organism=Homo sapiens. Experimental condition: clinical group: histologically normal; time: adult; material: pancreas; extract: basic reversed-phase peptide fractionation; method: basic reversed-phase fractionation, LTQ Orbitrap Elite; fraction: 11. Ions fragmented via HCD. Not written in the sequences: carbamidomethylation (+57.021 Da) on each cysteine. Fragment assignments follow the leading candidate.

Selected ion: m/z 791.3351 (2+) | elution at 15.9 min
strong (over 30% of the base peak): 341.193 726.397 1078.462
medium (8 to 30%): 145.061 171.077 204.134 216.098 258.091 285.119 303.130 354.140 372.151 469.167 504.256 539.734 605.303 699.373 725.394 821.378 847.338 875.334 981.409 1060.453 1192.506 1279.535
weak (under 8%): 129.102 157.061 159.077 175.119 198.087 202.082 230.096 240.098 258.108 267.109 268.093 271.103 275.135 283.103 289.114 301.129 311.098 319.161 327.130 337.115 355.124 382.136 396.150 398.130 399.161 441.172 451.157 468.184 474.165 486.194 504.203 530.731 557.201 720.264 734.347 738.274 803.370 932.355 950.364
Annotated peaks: 204.13: y2 +GK, 341.19: y3 +H, 504.26: y4 +Y, 605.30: y5 +T, 734.35: y6 +E, 821.38: y7 +S, 981.41: y8 +C, 1078.46: y9 +P, 539.73: y9 2+, 1192.51: y10 +N, 1279.54: y11 +S, 145.06: b2 +SG, 216.10: b3 +A, 303.13: b4 +S, 504.20: b6 +SN, 129.10: y1-H2O, 803.37: y7-H2O, 1060.45: y9-H2O, 530.73: y9-H2O 2+, 198.09: b3-H2O, 285.12: b4-H2O, 372.15: b5-H2O, 486.19: b6-H2O, 275.14: a4, 159.08: internal-AS, 202.08: internal-SN, 230.10: internal-PC-CO, 258.09: internal-PC, 271.10: internal-SSN-H2O, 289.11: internal-SSN, 301.13: internal-YH, 474.17: internal-PCSE, 738.27: internal-PCSETY
Interpretation: SGASSNPCSETYHGK
Probability: 99%
Mods: only the fixed ones | Formula: C63H96N20O26S | Precursor mass error: +2.0 ppm | Intensity explained: 65% | From protein: Carboxypeptidase A1 (CPA1, P15085) | Location: 264-278 | Organism: Homo sapiens | Precursor neutral mass: 1580.656 Da